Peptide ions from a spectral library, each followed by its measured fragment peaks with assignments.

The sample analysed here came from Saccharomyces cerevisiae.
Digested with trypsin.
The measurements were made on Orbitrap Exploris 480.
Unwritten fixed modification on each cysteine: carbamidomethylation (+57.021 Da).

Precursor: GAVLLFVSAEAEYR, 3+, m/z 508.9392
101.071 28 a2
102.055 25 imm(E)
120.081 85 imm(F)
129.066 14 b2
129.102 22
131.082 19 int(SA-CO)
133.062 11
136.076 20 imm(Y)
143.983 8
147.113 21
154.841 8
156.864 9
159.077 12 int(SA)
173.092 10
173.129 16
175.119 24 y1
183.113 11
185.165 12 int(VL-CO)
213.160 20 int(VL)
227.176 22 int(LL)
228.135 36 b3
233.165 10 int(LF-CO)
261.159 17 int(LF)
338.182 34 y2
341.221 19 b4
467.226 28 y3
538.267 60 y4
649.296 15 y5-H2O
667.307 59 y5
738.344 34 y6
825.370 100 y7
924.442 40 y8
935.954 10
1071.512 23 y9
1163.024 10
Estimated confidence: firm, 99%

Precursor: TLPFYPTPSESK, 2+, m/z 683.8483
101.071 7
102.055 6 imm(E)
129.102 7 y1-H2O
132.148 4
136.076 11 imm(Y)
169.486 4
171.113 6
173.128 6
185.165 25
186.864 5
187.144 46 a2
213.161 5
215.139 10 b2
217.085 4
217.133 53 int(PF-CO)
217.158 6
245.128 69 int(PF)
256.334 4
355.069 5
359.030 9
408.191 16 int(PFY)
411.226 4
428.263 32
429.088 6
431.270 5
454.723 5 y8++
527.330 10
547.272 44 y5
565.735 4
576.785 18 y10++
614.367 21
648.320 12 y6
708.361 6
727.358 6 y7-H2O
745.372 100 y7
752.365 4
795.881 5
824.309 6
824.489 26
858.587 4
881.523 17
890.399 6
908.435 59 y8
909.450 5
938.543 30
1019.455 4
1039.582 13
1055.511 20 y9
1056.498 4
1083.577 5
1152.536 22
1154.607 38
Estimated confidence: firm, 99%

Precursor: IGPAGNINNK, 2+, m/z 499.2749
120.081 8
127.087 21 int(GP-CO)
129.102 38 y1-H2O
136.076 8
141.102 20 int(PA-CO)
143.118 10 a2
147.113 11 y1
153.928 7
155.082 23 int(GP)
169.097 14 int(PA)
171.113 14 b2
175.119 16
226.119 22 int(GPA)
261.157 15 y2
268.164 7 b3
272.172 18
340.162 10 int(PAGN)
371.205 6
375.200 24 y3
414.222 92 y8++
442.736 24 y9++
453.246 15 int(PAGNI)
471.268 6
481.244 12
488.285 13 y4
567.288 6 int(PAGNIN)
602.323 12 y5
659.345 85 y6
713.370 7 y7-NH3
730.384 100 y7
827.439 28 y8
867.432 12 y9-NH3
884.458 69 y9
Estimated confidence: firm, 99%

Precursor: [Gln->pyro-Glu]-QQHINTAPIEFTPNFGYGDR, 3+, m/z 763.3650
101.071 6 imm(Q)
102.055 8 imm(E)
105.070 6
110.072 11 imm(H)
120.081 86 imm(F)
129.102 14
136.076 12 imm(Y)
175.119 16 y1
183.150 16 int(PI-CO)
187.110 8
187.145 7
199.182 6
211.145 12 int(PI)
212.103 15 a2
213.085 6
227.510 9
233.165 30
242.151 6
249.124 9 int(FT)
261.161 8
340.186 23 int(PIE)
342.131 6
377.158 14 b3
437.211 6 b8++
462.246 9 a4
463.217 15 y8++
463.712 7
490.242 18 b4
567.252 21 y5
576.281 6
604.289 16 b5
687.321 17 b6-H2O
705.330 18 b6
714.322 21 y6
732.335 7
748.355 6 y13-NH3++
758.360 34 b7-H2O
776.370 60 b7
778.364 6
802.368 7
803.382 15
811.344 6 y7-NH3
828.368 19 y7
859.463 6
916.457 9
925.417 100 y8
963.489 10
965.504 7
986.507 16 b9
1014.508 12
1016.505 10
1017.516 14
1026.462 15 y9
1072.521 7
1073.531 10
1101.592 7
1115.547 32 b10
1162.923 7
1173.542 21 y10
1302.593 7 y11
1313.679 10
1512.738 7 y13
1556.740 6 b14-H2O
2199.649 6
Estimated confidence: firm, 99%

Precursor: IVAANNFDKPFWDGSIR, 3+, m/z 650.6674
110.070 3
115.087 7
118.625 3
120.081 19 imm(F)
129.102 24
136.076 6
143.118 5 int(VA-CO)
166.087 12
171.112 7 int(VA)
175.120 12 y1
185.165 70 a2
185.185 6
186.089 4 int(AN)
213.160 39 b2
227.507 5
229.094 8 int(NN)
243.459 3
244.165 5
247.110 7
284.197 8 b3
314.179 4
332.194 7
347.203 4
359.029 9
376.164 5 int(NNF)
381.395 3
432.255 28 y4
490.237 4
501.208 4
547.283 13 y5
553.288 6 y9++
599.211 6
610.806 4 y10++
616.250 4
629.306 6
647.313 12
684.337 5 y11++
733.364 16 y6
739.370 4
741.368 6 y12++
789.870 6 y13-NH3++
798.391 14 y13++
833.907 15 y14++
860.911 9 y15-NH3++
869.425 56 y15++
880.429 6 y7
918.954 10 y16++
927.440 6
977.484 100 y8
1002.252 4
1054.540 5
1105.589 20 y9
1162.910 5
1220.605 16 y10
1306.584 5
1868.277 4
1886.146 4
Estimated confidence: firm, 99%